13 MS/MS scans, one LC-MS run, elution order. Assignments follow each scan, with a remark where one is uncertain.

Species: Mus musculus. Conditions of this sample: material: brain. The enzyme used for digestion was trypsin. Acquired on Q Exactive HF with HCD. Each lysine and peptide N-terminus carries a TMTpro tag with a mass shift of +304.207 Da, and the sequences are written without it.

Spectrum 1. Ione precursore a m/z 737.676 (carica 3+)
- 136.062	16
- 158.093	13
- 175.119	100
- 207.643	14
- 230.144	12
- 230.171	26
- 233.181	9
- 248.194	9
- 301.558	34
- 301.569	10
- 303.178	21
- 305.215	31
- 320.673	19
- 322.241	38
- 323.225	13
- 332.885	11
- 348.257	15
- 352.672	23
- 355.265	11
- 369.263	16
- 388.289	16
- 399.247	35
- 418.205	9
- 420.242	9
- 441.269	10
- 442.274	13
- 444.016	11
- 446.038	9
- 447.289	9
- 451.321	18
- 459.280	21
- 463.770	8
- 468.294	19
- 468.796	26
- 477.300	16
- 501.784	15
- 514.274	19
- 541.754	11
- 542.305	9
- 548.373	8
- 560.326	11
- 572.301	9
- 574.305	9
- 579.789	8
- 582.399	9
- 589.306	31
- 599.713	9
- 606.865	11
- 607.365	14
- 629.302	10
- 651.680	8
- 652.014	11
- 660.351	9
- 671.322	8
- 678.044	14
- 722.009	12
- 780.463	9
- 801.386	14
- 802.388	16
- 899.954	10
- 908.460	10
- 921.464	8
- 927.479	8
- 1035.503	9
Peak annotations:
175.119  y1
459.280  y4
230.144  y4²⁺
574.305  y5
369.263  b1²⁺
158.093  y1-NH3
441.269  y4-H2O
671.322  y6-H2O
447.289  b3-H3PO4²⁺
305.215  tag ion
Top hit: KSS(ph)TS(ph)FDDDAGRR isolated at M+1
Estimated confidence: 0.15
Also possible: KS(ph)STS(ph)FDDDAGRR isolated at M+1 (prob. 0.10); KSS(ph)T(ph)SFDDDAGRR isolated at M+1 (prob. 0.10); KS(ph)ST(ph)SFDDDAGRR isolated at M+1 (prob. 0.10); none of these (prob. 0.55)
The site of the modification is ambiguous.

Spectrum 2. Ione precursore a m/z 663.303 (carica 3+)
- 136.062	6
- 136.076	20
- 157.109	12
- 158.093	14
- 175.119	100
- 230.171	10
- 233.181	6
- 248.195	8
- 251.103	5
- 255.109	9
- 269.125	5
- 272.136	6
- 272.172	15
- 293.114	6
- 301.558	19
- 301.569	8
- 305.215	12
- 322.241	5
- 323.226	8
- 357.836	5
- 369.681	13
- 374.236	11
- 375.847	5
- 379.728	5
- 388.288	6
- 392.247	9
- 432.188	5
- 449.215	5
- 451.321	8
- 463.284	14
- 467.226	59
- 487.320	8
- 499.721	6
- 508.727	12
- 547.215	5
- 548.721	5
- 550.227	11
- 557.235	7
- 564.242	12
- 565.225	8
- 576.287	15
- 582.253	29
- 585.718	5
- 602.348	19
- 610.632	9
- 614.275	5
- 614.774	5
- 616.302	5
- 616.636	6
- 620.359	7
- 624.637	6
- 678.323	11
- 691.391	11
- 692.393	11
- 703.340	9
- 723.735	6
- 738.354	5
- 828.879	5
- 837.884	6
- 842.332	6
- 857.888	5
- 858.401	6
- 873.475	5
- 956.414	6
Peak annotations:
175.119  y1
467.226  y3
582.253  y4
738.354  y5
369.681  y5²⁺
508.727  y7²⁺
157.109  y1-H2O
158.093  y1-NH3
449.215  y3-H2O
564.242  y4-H2O
565.225  y4-NH3
499.721  y7-H2O²⁺
557.235  y8-H2O²⁺
487.320  b2-H3PO4
602.348  b3-H3PO4
379.728  b4-H3PO4²⁺
873.475  b5-H3PO4
576.287  b7-H3PO4²⁺
272.136  DR internal
293.114  YE internal
550.227  DRDY internal
136.076  imm(Y)
305.215  tag ion
Top hit: S(ph)IDRDYDRDYER isolated at M+1
Estimated confidence: 0.85
Also possible: none of these (prob. 0.15)

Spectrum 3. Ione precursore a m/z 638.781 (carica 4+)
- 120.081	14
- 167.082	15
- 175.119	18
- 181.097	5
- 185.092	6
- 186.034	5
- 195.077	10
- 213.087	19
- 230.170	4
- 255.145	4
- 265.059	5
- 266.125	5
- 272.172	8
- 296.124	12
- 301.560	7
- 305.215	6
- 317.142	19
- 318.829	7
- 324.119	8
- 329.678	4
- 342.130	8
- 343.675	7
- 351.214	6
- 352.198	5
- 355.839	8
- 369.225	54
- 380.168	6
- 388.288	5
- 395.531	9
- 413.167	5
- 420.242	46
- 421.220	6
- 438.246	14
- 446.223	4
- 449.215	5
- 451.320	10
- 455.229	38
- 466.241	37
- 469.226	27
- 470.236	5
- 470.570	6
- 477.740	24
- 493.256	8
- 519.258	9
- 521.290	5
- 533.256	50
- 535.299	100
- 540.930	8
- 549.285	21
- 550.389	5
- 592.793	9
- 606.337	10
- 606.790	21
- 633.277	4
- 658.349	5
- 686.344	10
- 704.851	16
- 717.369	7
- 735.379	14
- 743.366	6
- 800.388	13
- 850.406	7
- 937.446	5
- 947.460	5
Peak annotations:
175.119  y1
272.172  y2
369.225  y3
633.277  y5
317.142  y5²⁺
420.242  b1
549.285  b2
686.344  b3
343.675  b3²⁺
743.366  b4
800.388  b5
937.446  b6
469.226  b6²⁺
533.256  b7²⁺
355.839  b7³⁺
606.790  b8²⁺
255.145  y2-NH3
351.214  y3-H2O
352.198  y3-NH3
438.246  y4-H3PO4
535.299  y5-H3PO4
606.337  y6-H3PO4
735.379  y7-H3PO4
850.406  y8-H3PO4
947.460  y9-H3PO4
704.851  b10-H3PO4²⁺
521.290  a2
658.349  a3
185.092  PD-CO internal
213.087  PD internal
265.059  PS(ph) internal
266.125  HQ internal
324.119  PDE-H2O internal
342.130  PDE internal
380.168  GGHQ internal
413.167  PDEA internal
120.081  imm(F)
305.215  tag ion
Top hit: DEHGGHQFLT(ph)PDEAPS(ph)PPR isolated at M+1
Estimated confidence: 0.99

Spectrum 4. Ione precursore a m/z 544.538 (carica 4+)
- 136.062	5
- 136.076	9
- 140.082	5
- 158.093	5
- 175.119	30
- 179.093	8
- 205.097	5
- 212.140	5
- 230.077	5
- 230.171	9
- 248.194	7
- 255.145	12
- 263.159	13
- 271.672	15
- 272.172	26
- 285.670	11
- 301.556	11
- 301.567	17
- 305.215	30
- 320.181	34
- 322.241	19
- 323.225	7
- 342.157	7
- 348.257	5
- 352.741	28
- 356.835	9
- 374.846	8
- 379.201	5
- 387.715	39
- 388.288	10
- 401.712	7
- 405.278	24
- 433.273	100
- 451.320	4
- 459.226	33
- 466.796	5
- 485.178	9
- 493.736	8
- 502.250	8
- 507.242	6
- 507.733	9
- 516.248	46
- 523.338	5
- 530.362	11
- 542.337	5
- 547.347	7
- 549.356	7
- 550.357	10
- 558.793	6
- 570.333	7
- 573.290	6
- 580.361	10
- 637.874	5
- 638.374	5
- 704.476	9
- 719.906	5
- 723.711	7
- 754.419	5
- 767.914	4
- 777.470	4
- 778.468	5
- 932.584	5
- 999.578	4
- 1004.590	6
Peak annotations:
175.119  y1
272.172  y2
704.476  y3
352.741  y3²⁺
932.584  y5
466.796  y5²⁺
523.338  y6²⁺
580.361  y7²⁺
637.874  y8²⁺
433.273  b1
570.333  b2
285.670  b2²⁺
158.093  y1-NH3
255.145  y2-NH3
320.181  b3-H3PO4²⁺
401.712  b4-H3PO4²⁺
459.226  b5-H3PO4²⁺
516.248  b6-H3PO4²⁺
405.278  a1
542.337  a2
230.077  DN internal
530.362  KP internal
136.076  imm(Y)
305.215  tag ion
638.374  y8²⁺ 13C
Top hit: QHS(ph)YDNILDKPR isolated at M+1
Estimated confidence: 0.95

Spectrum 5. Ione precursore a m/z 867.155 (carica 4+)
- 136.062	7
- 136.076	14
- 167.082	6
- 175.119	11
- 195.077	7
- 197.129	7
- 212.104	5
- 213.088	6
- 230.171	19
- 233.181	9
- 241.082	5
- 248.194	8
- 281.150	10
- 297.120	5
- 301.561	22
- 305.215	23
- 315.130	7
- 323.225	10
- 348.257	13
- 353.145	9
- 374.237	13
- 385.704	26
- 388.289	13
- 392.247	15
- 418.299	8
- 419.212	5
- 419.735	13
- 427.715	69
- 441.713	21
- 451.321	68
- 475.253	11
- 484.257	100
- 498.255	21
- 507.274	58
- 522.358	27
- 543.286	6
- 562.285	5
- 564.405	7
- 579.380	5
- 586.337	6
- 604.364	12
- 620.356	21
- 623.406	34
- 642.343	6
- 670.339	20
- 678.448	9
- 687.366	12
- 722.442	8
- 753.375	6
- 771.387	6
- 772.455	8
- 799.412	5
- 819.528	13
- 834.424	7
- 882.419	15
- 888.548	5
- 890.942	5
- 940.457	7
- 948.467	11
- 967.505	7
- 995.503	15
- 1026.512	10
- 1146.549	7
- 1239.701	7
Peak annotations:
451.321  y1
564.405  y2
678.448  y3
1239.701  y7
620.356  y7²⁺
799.412  y10²⁺
392.247  b1
507.274  b2
670.339  b3
890.942  y12-H3PO4²⁺
753.375  b4-CH4SO
882.419  b5-CH4SO
995.503  b6-CH4SO
642.343  a3
297.120  QEG-H2O internal
315.130  QEG internal
136.076  imm(Y)
305.215  tag ion
Top hit: SDYM(ox)EIQEGVNNS(ph)NEDFREENLK isolated at M+1
Estimated confidence: 0.80
Also possible: SDYM(ox)EIQEGVN(deam)NS(ph)NEDFREENLK (prob. 0.05); none of these (prob. 0.15)
A deamidated peptide is hard to tell from a heavier isotope of the unmodified one.

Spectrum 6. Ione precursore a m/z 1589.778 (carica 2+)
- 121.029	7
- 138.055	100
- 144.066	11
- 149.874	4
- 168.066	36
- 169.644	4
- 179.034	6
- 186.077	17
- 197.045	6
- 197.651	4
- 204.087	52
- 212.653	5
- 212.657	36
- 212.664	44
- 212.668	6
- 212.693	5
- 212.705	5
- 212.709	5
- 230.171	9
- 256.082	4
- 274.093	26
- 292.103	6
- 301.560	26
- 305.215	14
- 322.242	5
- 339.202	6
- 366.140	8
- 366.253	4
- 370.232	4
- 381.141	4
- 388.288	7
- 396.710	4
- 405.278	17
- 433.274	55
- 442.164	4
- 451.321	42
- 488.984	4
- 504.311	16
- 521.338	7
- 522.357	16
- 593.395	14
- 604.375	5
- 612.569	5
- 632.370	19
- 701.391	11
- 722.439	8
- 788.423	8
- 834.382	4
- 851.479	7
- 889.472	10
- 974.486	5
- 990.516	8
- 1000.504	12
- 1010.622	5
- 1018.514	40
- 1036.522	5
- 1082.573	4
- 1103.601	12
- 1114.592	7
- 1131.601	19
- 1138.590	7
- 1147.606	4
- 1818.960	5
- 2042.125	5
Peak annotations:
451.321  y1
522.357  y2
593.395  y3
722.439  y4
851.479  y5
1138.590  y8
433.274  b1
504.311  b2
632.370  b3
701.391  b4-H3PO4
788.423  b5-H3PO4
889.472  b6-H3PO4
1018.514  b7-H3PO4
1131.601  b8-H3PO4
405.278  a1
604.375  a3
339.202  PLQ internal
305.215  tag ion
Top hit: QAQS(ph)STEIPLQAESGQGTEEEAAK isolated at M+1
Estimated confidence: 0.45
Also possible: QAQSS(ph)TEIPLQAESGQGTEEEAAK isolated at M+1 (prob. 0.25); QAQSST(ph)EIPLQAESGQGTEEEAAK isolated at M+1 (prob. 0.15); QAQSSTEIPLQAES(ph)GQGTEEEAAK isolated at M+1 (prob. 0.10)
The site of the modification is ambiguous.

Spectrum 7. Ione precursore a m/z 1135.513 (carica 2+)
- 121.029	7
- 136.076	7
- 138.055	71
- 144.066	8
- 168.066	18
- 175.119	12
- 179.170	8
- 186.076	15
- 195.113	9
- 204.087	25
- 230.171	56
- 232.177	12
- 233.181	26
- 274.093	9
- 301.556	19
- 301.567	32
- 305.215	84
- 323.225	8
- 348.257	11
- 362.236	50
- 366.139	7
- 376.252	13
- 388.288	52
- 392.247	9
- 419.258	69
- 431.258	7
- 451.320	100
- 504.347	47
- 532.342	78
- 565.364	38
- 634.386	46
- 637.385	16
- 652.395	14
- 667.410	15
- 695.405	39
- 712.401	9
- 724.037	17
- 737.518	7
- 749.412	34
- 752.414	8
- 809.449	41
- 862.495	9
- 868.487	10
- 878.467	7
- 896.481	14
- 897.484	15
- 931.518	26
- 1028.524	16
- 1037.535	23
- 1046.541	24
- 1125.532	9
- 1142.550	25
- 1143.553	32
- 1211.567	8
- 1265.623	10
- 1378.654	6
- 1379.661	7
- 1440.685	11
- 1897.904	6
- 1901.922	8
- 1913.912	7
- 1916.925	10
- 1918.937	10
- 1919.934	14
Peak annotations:
451.320  y1
565.364  y2
362.236  b1
419.258  b2
532.342  b3
695.405  b4
809.449  b5
896.481  b6
1142.550  b8
634.386  y3-H3PO4
749.412  y4-H3PO4
862.495  y5-H3PO4
878.467  b6-H2O
1125.532  b8-NH3
1211.567  b9-H3PO4
504.347  a3
667.410  a4
868.487  a6
136.076  imm(Y)
305.215  tag ion
897.484  b6 13C
1143.553  b8 13C
Top hit: GGLYNSMDS(ph)LDS(ph)NK isolated at M+1
Estimated confidence: 0.99

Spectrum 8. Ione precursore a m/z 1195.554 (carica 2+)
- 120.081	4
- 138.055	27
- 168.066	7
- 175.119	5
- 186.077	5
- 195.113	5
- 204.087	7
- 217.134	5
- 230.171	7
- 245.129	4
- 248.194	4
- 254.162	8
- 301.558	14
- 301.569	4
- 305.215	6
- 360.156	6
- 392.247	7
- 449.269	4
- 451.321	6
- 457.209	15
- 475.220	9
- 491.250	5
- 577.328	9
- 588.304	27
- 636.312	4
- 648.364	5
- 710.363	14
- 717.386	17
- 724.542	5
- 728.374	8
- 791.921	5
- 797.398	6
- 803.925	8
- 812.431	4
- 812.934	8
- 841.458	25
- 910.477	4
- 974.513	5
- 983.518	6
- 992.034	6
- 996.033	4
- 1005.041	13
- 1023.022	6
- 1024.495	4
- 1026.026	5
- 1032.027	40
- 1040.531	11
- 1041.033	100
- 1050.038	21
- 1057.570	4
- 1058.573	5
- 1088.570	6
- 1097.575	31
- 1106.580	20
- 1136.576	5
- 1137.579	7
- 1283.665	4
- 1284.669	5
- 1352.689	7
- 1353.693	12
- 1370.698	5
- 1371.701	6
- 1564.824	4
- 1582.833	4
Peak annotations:
491.250  y4
588.304  y5
841.458  y7
392.247  b1
449.269  b2
577.328  b3
648.364  b4
910.477  y8-H3PO4
1136.576  y10-H3PO4
717.386  b5-H3PO4
1057.570  b8-H3PO4
1283.665  b10-H3PO4
120.081  imm(F)
305.215  tag ion
1058.573  b8-H3PO4 13C
1137.579  y10-H3PO4 13C
1284.669  b10-H3PO4 13C
Top hit: SGQAS(ph)PSRPES(ph)PRPPFDL isolated at M+1
Estimated confidence: 0.85
Also possible: SGQASPS(ph)RPES(ph)PRPPFDL isolated at M+1 (prob. 0.05)
The site of the modification is ambiguous.

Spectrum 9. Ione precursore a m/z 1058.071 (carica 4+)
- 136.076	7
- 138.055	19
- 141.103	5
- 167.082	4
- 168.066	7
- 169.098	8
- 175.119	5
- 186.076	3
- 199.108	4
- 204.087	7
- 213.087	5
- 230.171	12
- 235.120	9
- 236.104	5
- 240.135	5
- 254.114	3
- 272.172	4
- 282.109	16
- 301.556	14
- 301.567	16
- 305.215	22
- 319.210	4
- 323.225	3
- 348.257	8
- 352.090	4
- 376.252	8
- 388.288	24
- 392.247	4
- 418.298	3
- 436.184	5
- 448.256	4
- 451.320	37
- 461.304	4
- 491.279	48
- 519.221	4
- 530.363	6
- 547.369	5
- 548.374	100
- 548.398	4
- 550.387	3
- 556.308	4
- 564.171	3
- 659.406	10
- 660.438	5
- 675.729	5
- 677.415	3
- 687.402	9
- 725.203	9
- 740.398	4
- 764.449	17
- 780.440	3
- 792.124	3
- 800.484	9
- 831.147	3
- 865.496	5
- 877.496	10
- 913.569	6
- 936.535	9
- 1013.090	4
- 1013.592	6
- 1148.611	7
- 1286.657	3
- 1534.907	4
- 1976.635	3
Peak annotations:
451.320  y1
548.374  y2
677.415  y3
764.449  y4
865.496  y5
936.535  y6
1148.611  y8
376.252  b1
491.279  b2
687.402  b4
800.484  b5
913.569  b6
740.398  b11²⁺
1013.090  b13²⁺
675.729  b13³⁺
530.363  y2-H2O
659.406  y3-H2O
348.257  a1
141.103  PA-CO internal
169.098  PA internal
199.108  PT internal
213.087  DP internal
240.135  PAA internal
352.090  PSS(ph) internal
564.171  PSS(ph)PD internal
660.438  NLK internal
305.215  tag ion
1013.592  b13²⁺ 13C
Top hit: ADPVLLNNHSNLKPAPTVPAAPSS(ph)PDATSEPK isolated at M+1
Estimated confidence: 0.65
Also possible: ADPVLLNNHSNLKPAPTVPAAPS(ph)SPDATSEPK isolated at M+1 (prob. 0.15); ADPVLLNNHSNLKPAPT(ph)VPAAPSSPDATSEPK isolated at M+1 (prob. 0.10)
The site of the modification is ambiguous.

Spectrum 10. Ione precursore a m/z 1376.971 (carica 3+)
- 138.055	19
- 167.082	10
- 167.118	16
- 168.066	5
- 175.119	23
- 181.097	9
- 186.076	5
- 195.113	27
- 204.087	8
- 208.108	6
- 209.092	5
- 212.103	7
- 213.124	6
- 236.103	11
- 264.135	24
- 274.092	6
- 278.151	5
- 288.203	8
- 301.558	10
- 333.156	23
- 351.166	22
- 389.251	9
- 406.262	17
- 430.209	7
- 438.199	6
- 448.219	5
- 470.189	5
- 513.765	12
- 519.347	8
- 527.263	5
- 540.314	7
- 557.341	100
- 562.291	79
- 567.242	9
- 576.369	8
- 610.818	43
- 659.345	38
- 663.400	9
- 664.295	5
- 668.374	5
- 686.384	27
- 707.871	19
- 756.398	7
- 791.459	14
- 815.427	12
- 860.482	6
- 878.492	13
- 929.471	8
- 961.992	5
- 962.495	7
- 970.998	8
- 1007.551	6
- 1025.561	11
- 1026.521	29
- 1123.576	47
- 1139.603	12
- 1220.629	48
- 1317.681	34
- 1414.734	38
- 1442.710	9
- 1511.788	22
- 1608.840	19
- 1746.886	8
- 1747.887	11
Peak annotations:
175.119  y1
288.203  y2
389.251  y3
557.341  y5
686.384  y6
815.427  y7
929.471  y8
1026.521  y9
513.765  y9²⁺
1123.576  y10
562.291  y10²⁺
1220.629  y11
610.818  y11²⁺
1317.681  y12
659.345  y12²⁺
1414.734  y13
707.871  y13²⁺
1511.788  y14
756.398  y14²⁺
1608.840  y15
406.262  b1
519.347  b2
576.369  b3
663.400  b4
791.459  b5
878.492  b6
1025.561  b7
1139.603  b8
1442.710  b11
540.314  y5-NH3
668.374  y6-H2O
860.482  b6-H2O
1007.551  b7-H2O
167.118  PP-CO internal
195.113  PP internal
212.103  PN internal
438.199  PPNE internal
470.189  PNEE internal
567.242  PPNEE internal
664.295  PPPNEE internal
Top hit: TLGSQSFNTSDSTM(ox)LT(ph)PPSS(ph)PPPPPPPNEEPATLR isolated at M+1
Estimated confidence: 0.25
Also possible: TLGSQSFNTSDS(ph)TM(ox)LTPPSS(ph)PPPPPPPNEEPATLR isolated at M+1 (prob. 0.15); TLGSQSFNTSDS(ph)TM(ox)LT(ph)PPSSPPPPPPPNEEPATLR isolated at M+1 (prob. 0.10); TLGSQSFNTSDSTM(ox)LTPPS(ph)S(ph)PPPPPPPNEEPATLR isolated at M+1 (prob. 0.10); none of these (prob. 0.40)
The site of the modification is ambiguous.

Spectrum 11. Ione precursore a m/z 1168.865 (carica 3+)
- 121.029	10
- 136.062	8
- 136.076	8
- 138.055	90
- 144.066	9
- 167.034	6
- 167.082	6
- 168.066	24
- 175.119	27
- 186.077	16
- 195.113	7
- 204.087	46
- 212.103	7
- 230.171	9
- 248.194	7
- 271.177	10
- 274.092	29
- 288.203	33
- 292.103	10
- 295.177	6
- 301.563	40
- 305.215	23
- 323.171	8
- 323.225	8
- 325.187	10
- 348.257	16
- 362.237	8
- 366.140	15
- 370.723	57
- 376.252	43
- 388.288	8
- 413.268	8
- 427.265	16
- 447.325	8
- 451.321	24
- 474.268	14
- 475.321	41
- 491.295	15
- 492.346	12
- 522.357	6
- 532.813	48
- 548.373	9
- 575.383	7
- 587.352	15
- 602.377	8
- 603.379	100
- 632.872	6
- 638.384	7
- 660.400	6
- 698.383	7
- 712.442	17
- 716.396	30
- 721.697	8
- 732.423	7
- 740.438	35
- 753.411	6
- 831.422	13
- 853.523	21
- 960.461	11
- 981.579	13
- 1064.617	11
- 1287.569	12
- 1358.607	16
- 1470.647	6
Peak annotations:
175.119  y1
288.203  y2
474.268  y4
587.352  y5
716.396  y6
831.422  y7
960.461  y8
376.252  b1
475.321  b2
603.379  b3
740.438  b4
370.723  b4²⁺
853.523  b5
427.265  b5²⁺
981.579  b6
491.295  b6²⁺
271.177  y2-NH3
698.383  y6-H2O
1287.569  y11-H3PO4
1358.607  y12-H3PO4
1064.617  b7-H3PO4
532.813  b7-H3PO4²⁺
632.872  b9-H3PO4²⁺
348.257  a1
447.325  a2
575.383  a3
712.442  a4
305.215  tag ion
Top hit: AVQHLQT(ph)ISNLSENQAS(ph)EEEDELGELR isolated at M+1
Estimated confidence: 0.90
Also possible: AVQHLQTIS(ph)NLSENQAS(ph)EEEDELGELR isolated at M+1 (prob. 0.05)
The site of the modification is ambiguous.

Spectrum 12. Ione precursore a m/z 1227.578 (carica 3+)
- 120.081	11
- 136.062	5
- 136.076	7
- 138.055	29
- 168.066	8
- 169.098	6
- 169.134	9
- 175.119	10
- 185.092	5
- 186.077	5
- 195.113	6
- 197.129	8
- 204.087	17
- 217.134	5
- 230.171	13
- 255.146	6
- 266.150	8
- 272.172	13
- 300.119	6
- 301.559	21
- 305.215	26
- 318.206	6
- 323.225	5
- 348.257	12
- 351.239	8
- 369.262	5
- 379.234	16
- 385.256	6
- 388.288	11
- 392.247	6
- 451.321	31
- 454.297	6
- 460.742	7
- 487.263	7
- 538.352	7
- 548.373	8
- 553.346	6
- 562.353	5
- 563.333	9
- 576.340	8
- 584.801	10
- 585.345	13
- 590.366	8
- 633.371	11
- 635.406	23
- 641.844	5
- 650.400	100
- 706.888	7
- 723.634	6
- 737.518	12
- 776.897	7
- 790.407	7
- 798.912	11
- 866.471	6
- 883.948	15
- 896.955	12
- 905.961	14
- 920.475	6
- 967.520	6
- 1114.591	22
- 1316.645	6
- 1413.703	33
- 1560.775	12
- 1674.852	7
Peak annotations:
175.119  y1
272.172  y2
385.256  y3
553.346  y5
650.400  y6
866.471  y8
967.520  y9
1114.591  y10
1316.645  y12
1413.703  y13
1560.775  y14
737.518  b1
369.262  b1²⁺
255.146  y2-NH3
633.371  y6-NH3
454.297  b3-H3PO4²⁺
585.345  b5-H3PO4²⁺
706.888  b7-H3PO4²⁺
266.150  PPA internal
300.119  PSD internal
379.234  PPAL internal
120.081  imm(F)
305.215  tag ion
Top hit: KTS(ph)FDQDS(ph)DVDIFPSDFTSEPPALPR isolated at M+1
Estimated confidence: 0.70
Also possible: KT(ph)SFDQDS(ph)DVDIFPSDFTSEPPALPR isolated at M+1 (prob. 0.25)
The site of the modification is ambiguous.

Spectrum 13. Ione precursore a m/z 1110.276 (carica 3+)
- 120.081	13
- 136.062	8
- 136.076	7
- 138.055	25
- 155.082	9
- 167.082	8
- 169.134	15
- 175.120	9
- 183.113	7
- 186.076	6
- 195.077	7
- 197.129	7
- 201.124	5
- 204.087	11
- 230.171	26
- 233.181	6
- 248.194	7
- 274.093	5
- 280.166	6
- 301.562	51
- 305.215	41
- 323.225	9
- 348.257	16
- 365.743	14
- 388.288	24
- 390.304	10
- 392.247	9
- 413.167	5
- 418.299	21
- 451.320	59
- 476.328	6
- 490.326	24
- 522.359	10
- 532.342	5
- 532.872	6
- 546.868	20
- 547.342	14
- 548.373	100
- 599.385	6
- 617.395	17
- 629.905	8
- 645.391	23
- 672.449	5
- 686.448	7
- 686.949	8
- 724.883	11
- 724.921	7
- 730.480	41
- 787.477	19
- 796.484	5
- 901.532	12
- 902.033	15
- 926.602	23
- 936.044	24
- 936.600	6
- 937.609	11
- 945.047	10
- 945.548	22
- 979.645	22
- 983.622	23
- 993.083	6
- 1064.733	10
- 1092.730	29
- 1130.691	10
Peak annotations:
451.320  y1
548.373  y2
418.299  b1
547.342  b2
979.645  b3
490.326  b3²⁺
1092.730  b4
546.868  b4²⁺
617.395  y3-H3PO4
730.480  y4-H3PO4
365.743  y4-H3PO4²⁺
926.602  y6-H3PO4
983.622  y7-H3PO4
1130.691  y8-H3PO4
629.905  b6-H3PO4²⁺
686.448  b7-H3PO4²⁺
787.477  b9-H3PO4²⁺
901.532  b11-H3PO4²⁺
945.047  b12-H3PO4²⁺
390.304  a1
1064.733  a4
155.082  GP internal
169.134  PV-CO internal
183.113  IS-H2O internal
197.129  PV internal
201.124  IS internal
120.081  imm(F)
305.215  tag ion
686.949  b7-H3PO4²⁺ 13C
902.033  b11-H3PO4²⁺ 13C
945.548  b12-H3PO4²⁺ 13C
Top hit: IEKLPS(ph)ISDLDSIFGPVLS(ph)PK isolated at M+1
Estimated confidence: 0.98